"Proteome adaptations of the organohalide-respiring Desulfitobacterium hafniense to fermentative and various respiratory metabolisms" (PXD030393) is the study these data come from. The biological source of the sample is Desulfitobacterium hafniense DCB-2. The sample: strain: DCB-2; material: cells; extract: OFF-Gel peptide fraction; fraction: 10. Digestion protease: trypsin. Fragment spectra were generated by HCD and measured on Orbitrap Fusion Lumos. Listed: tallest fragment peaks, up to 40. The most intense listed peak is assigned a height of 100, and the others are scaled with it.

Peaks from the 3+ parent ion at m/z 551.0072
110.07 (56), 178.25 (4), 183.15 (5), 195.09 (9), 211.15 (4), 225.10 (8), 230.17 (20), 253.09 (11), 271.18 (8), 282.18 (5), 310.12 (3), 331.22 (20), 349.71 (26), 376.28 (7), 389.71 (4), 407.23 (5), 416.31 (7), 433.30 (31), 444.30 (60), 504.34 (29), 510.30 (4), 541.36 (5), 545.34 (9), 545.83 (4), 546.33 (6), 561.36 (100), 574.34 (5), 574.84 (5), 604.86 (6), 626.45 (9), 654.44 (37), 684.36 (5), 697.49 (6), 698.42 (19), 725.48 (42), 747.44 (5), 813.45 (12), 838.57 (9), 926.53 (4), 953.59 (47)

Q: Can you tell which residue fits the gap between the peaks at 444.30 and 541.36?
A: The observed gap, 97.06, agrees with the residue mass of proline (P), 97.05.

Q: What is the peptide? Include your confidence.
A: (+229.16)-TLPIALDHGAGK(+229.16), probability 0.99

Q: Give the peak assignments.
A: 110.07: H immonium | 183.15: internal LP-CO | 195.09: internal HG | 211.15: internal LP | 225.10: internal DH-CO | 230.17: cleaved tag | 253.09: internal DH | 282.18: internal PIA | 310.12: internal DHG | 331.22: b1 | 349.71: y5^2 | 376.28: y1 | 407.23: y6^2 | 416.31: a2 | 433.30: y2 | 444.30: b2 | 504.34: y3 | 510.30: internal PIALD | 541.36: b3 | 545.83: b8^2 | 546.33: b8^2 13C | 561.36: y4 | 574.34: b9^2 | 574.84: b9^2 13C | 626.45: a4 | 654.44: b4 | 697.49: a5 | 698.42: y5 | 725.48: b5 | 813.45: y6 | 838.57: b6 | 926.53: y7 | 953.59: b7

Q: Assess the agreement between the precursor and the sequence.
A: Theoretical m/z 551.0030; mass error +7.7 ppm.

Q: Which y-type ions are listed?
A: y1, y2, y3, y4, y5, y6 and y7.

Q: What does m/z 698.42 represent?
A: The peak at m/z 698.42 comes from y5, that is, the last 5 residues (HGAGK), charge 1+.